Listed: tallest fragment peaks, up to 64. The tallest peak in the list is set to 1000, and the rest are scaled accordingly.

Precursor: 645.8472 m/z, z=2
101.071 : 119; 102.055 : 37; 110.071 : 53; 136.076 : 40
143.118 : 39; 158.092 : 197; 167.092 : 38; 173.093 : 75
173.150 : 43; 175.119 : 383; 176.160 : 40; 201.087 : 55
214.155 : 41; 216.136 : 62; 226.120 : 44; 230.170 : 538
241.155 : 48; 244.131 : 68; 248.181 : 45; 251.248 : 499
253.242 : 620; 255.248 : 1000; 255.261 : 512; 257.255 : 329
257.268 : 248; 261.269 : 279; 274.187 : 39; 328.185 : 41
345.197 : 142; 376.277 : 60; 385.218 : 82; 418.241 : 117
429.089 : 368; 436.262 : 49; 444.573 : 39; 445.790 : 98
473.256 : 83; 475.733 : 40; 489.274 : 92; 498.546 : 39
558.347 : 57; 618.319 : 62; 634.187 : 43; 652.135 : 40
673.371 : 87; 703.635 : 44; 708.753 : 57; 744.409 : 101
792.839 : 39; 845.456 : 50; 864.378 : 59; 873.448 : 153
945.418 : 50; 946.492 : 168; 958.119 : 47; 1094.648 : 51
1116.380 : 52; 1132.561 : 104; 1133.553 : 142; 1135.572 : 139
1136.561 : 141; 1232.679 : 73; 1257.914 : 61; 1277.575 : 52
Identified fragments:
y1 +R	175.119
y4 +ATA	418.241
y6 +AE	618.319
y9 +QLS	946.492
b1 +[TMT6plex]-D	345.197
b2 +Q	473.256
b4 +LS	673.371
b5 +A	744.409
b6 +E	873.448
y1-NH3	158.092
a3	558.347
a6	845.456
imm(Q)	101.071
imm(E)	102.055
cleaved tag	230.170
Sequence: [TMT6plex]-DQLSAEATAR
Confidence: 98%
Calculated monoisotopic mass: 1289.6778 Da; Mass error: +1.6 ppm; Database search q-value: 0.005; Measured neutral mass: 1289.680 Da; Residues the ladder does not order: L3-S4, A7-A9

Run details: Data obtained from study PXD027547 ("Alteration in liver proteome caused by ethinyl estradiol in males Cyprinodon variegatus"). Organism: Cyprinodon variegatus. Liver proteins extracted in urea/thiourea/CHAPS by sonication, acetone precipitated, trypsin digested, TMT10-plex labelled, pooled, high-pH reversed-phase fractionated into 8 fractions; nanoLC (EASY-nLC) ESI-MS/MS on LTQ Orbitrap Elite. Experimental condition: run type: fraction series; material: liver; sex: male; TMT mix: 5 ethinyl estradiol 100 ng/L pools and 5 solvent control (DMSO) pools; time: 7 days exposure. Proteins were subjected to digestion with trypsin. MS/MS acquired on LTQ Orbitrap Elite.